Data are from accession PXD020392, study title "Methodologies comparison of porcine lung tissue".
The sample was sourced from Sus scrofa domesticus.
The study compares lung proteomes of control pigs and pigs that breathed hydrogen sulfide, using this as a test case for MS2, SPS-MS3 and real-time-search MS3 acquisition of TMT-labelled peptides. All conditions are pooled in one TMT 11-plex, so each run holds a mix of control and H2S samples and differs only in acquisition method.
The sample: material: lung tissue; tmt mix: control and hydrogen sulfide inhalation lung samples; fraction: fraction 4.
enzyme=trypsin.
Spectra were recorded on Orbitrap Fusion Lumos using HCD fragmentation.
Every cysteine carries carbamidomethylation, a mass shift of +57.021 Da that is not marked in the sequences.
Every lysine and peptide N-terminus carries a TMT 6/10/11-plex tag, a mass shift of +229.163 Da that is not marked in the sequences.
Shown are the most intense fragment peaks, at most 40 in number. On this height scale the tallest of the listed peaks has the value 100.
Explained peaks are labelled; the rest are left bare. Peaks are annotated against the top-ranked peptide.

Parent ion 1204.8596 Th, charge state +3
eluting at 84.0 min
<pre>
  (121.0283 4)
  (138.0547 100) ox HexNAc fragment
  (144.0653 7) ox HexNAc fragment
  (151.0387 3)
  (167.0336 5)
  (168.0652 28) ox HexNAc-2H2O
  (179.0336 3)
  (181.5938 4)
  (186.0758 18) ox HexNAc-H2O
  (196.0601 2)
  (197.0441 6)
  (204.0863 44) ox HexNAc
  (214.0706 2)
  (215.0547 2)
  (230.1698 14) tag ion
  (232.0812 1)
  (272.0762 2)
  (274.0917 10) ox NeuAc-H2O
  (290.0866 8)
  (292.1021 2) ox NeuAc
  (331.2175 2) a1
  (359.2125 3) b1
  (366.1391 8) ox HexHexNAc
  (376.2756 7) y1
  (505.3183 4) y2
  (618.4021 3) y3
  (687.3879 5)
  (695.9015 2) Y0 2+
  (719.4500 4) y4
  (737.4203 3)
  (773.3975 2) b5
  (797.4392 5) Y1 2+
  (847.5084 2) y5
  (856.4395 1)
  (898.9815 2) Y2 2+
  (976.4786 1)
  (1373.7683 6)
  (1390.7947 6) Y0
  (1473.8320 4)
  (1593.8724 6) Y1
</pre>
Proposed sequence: EANQTLEK carrying about 2222 Da of N-glycan of unsettled composition
Certainty: 0.90
Not ruled out: none